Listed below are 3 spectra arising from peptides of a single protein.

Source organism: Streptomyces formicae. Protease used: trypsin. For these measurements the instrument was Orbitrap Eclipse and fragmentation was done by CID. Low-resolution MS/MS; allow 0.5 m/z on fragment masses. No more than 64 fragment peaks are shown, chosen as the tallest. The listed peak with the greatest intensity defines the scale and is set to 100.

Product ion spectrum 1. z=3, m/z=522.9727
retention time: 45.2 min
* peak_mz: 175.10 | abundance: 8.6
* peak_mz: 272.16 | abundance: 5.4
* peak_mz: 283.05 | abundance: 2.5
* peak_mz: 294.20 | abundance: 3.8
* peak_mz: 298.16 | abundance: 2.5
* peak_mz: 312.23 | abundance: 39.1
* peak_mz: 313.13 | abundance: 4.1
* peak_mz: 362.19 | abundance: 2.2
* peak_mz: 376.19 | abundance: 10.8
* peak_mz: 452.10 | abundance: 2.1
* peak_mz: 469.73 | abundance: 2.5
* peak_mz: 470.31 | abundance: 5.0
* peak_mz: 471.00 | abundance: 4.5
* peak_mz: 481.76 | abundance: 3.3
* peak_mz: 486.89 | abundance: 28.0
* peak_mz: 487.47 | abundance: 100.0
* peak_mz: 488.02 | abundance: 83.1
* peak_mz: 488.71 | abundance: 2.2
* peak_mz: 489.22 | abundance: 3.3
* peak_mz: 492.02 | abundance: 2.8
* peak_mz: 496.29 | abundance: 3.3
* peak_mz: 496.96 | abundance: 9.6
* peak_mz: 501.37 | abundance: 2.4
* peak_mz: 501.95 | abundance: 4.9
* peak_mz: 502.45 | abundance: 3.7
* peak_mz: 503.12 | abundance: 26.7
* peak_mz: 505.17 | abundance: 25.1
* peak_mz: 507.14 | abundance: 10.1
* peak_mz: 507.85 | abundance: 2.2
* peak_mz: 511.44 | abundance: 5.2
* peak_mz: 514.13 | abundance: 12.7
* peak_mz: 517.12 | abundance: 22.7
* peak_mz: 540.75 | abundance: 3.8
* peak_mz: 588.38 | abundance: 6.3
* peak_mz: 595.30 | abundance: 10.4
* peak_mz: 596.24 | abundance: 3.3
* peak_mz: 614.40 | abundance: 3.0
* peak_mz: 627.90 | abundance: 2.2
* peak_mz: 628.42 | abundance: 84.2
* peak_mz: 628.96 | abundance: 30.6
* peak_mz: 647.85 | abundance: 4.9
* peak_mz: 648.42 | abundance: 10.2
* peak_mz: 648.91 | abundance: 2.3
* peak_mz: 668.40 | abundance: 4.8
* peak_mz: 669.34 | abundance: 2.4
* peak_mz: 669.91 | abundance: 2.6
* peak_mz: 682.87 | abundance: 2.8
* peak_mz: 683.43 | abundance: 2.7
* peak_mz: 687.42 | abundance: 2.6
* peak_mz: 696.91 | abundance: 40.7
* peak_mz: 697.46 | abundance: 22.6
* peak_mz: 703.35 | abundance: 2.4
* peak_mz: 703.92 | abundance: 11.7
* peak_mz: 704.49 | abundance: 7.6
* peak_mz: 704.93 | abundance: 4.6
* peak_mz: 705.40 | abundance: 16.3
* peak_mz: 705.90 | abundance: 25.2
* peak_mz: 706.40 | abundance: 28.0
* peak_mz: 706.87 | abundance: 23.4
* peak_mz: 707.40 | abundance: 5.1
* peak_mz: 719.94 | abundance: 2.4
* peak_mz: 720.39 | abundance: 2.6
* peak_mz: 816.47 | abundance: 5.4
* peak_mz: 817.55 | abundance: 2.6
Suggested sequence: [TMTpro]-AIVVERPGEHR
Confidence in the match: confident, 99%
Peaks accounted for:
y1	175.10
y5^2+	298.16
y2	312.23
b1 or y6^2+	376.19
b6^2+	486.89
parent-H2O^3+	517.12
b3	588.38
y5	595.30
b9^2+	628.42
b4	687.42
b10^2+	696.91
b5	816.47
b5 13C	817.55

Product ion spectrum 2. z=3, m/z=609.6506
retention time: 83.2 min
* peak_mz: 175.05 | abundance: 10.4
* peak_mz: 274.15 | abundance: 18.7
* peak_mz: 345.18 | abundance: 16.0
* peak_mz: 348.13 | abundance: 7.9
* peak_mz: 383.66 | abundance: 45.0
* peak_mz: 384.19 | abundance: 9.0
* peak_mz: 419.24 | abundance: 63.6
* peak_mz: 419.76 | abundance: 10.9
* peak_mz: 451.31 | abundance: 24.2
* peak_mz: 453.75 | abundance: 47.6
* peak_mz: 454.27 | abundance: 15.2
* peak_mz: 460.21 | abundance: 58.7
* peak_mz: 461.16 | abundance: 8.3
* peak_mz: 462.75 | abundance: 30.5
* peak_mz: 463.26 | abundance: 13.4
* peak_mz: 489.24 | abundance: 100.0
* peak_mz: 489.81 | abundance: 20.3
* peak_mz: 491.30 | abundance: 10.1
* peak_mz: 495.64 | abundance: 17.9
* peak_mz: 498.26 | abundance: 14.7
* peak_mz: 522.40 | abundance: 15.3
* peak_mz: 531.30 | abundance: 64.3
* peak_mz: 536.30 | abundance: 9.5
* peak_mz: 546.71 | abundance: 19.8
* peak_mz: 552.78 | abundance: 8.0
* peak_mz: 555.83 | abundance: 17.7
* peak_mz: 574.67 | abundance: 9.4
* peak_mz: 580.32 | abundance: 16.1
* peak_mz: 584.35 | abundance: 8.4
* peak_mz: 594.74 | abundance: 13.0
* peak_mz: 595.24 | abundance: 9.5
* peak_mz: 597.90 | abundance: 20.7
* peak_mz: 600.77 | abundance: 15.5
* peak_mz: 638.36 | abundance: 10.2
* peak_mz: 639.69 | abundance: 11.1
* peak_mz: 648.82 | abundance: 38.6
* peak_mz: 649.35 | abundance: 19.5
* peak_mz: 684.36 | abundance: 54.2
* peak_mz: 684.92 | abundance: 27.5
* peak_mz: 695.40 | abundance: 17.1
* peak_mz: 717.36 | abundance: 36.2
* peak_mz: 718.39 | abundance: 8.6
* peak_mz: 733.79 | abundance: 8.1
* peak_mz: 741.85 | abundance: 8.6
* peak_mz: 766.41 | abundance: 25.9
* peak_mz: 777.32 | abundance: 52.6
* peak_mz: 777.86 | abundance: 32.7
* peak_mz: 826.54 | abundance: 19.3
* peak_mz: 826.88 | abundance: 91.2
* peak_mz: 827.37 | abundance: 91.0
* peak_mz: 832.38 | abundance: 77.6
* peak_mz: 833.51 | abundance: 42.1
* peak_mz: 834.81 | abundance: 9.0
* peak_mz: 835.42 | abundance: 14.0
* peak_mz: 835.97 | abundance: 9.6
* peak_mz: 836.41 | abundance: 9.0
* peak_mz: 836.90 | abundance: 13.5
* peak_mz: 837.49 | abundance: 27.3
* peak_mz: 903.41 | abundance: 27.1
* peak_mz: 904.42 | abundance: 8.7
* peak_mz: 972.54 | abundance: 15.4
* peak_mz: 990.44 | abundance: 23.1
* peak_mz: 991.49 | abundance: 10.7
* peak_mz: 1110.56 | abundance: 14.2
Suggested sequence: [TMTpro]-SVFGAASADWADAVR
Confidence in the match: confident, 99%
Peaks accounted for:
y1	175.05
y2	274.15
y3	345.18
b4^2+	348.13
b6^2+	419.24
b7-H2O^2+	453.75
y4	460.21
y4 13C	461.16
b7^2+	462.75
b8-H2O^2+	489.24
b2	491.30
y9^2+	495.64
b8^2+	498.26
y10-H2O^2+	522.40
y5	531.30
b9^2+	555.83
y12^2+	595.24
b3	638.36
b10^2+	648.82
b11^2+	684.36
b4	695.40
y6	717.36
b12^2+	741.85
b5	766.41
b13^2+	777.32
b14^2+	826.88
y7	832.38
y7 13C	833.51
b6	837.49
y8	903.41
y8 13C	904.42
y9	990.44
y9 13C	991.49
b9	1110.56

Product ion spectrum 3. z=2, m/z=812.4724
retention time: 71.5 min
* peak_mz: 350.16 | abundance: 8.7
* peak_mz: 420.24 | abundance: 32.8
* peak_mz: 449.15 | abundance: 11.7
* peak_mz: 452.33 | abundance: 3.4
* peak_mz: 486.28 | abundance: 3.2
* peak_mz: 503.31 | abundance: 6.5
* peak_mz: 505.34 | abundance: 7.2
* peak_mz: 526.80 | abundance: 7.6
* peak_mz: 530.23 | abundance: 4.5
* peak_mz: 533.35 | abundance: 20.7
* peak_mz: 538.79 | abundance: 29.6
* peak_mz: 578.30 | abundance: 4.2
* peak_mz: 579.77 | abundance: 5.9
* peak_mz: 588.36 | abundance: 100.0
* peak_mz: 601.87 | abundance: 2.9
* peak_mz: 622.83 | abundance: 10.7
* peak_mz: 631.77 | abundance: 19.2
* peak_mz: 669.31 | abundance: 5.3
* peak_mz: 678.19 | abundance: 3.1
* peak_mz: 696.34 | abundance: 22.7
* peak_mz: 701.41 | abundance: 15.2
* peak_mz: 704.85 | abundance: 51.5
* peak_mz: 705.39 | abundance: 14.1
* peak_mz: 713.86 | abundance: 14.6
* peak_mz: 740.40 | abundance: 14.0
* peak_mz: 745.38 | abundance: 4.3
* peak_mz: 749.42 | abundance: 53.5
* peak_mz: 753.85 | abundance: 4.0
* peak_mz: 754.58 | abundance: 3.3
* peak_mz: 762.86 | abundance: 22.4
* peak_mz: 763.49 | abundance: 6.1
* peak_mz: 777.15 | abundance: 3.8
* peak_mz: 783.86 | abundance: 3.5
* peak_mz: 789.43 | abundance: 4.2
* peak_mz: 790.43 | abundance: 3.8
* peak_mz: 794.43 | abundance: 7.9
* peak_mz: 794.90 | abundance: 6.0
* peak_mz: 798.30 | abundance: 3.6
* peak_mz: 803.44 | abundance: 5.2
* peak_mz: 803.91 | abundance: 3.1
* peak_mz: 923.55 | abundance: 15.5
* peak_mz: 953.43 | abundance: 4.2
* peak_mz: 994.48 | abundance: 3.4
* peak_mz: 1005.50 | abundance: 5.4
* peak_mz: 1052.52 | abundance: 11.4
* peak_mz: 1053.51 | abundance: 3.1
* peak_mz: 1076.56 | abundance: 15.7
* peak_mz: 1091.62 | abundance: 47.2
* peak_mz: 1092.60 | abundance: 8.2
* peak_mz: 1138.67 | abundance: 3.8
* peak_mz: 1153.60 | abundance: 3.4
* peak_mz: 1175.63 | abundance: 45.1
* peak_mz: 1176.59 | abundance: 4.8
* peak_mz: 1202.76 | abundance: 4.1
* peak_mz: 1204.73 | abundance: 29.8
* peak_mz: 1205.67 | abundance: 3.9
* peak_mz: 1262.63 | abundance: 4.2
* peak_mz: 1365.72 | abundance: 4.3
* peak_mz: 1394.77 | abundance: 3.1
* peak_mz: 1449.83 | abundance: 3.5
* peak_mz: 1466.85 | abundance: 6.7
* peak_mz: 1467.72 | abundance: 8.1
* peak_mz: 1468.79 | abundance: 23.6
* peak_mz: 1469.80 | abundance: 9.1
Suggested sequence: [TMTpro]-DIPAPGPGEVLVR
Confidence in the match: confident, 99%
Peaks accounted for:
b1	420.24
y4	486.28
a2	505.34
b2	533.35
b4	701.41
parent-H2O^2+	803.44
y9	923.55
y10	994.48
y11	1091.62
y11 13C	1092.60
b9	1138.67
y12	1204.73
y12 13C	1205.67
b12	1449.83

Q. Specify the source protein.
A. 2-deoxy-scyllo-inosamine dehydrogenase (KY5_6806c, A0A291QK23).

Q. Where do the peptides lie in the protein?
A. AIVVERPGEHR (5-15), DIPAPGPGEVLVR (20-32), SVFGAASADWADAVR (280-294).

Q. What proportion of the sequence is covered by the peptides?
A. Of the 337 residues in the protein, the peptides cover 39, or 12%.